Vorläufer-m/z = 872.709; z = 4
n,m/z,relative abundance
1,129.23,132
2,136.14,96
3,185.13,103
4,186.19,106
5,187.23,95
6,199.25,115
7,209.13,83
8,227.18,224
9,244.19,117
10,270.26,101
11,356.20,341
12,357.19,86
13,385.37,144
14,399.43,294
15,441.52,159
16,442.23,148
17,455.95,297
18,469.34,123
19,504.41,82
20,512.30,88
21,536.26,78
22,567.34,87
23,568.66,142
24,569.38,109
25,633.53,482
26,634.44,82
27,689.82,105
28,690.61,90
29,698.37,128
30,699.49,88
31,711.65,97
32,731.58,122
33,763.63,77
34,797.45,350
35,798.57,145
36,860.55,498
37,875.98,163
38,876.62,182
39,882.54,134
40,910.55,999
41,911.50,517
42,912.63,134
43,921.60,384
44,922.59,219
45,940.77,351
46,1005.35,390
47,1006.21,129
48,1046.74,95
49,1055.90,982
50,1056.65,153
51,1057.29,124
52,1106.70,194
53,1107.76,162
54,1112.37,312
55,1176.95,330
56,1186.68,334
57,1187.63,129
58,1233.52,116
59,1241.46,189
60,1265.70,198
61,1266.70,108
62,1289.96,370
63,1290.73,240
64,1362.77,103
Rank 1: AHFRGEVLPEEITEESLEESVGKPLYLIFR
Confidence in the match: 99%
Could also be: nothing close
Modifications: none
Calculated mass: 3486.8035 Da
Intensity explained: 70%
Protein: Integrator complex subunit 3 (INTS3, Q68E01)
Protein positions: 629-658
Protein's organism: Homo sapiens
Peaks accounted for:
Imm-Y 136.14
b2+ 209.13
b3+ 356.20
b3+ M+1 357.19
b7++ 399.43
b8++ 455.95
b9++ 504.41
b4+ 512.30
b5+ 569.38
b11++ 633.53
b12++ or b18+++ 689.82
b6+ 698.37
y12++ or y5+ 711.65
b7+ 797.45
b7+ M+1 798.57
b15-H2O++ or y22+++ 860.55
y15++ 875.98
a8+ 882.54
b8+ 910.55
b8+ M+1 911.50
y7+ 921.60
y7+ M+1 922.59
y16++ 940.77
y17++ 1005.35
y18-H2O++ 1046.74
y18++ 1055.90
y9+ 1106.70
y9+ M+1 1107.76
y19++ 1112.37
y20++ 1176.95
y21++ 1241.46
b11+ 1265.70
b11+ M+1 1266.70
y22++ 1289.96

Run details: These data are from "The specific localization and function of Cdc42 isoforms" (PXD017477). This sample is of Homo sapiens origin. Recorded for this sample: strain: HEK; material: cell lysate; extract: GFP-Trap immunoprecipitation, on-bead trypsin/LysC digest; time: 2 days after transfection. Cleaved with trypsin. Recorded with HCD fragmentation (instrument: Orbitrap Fusion). Low-resolution MS/MS; allow 0.5 m/z on fragment masses.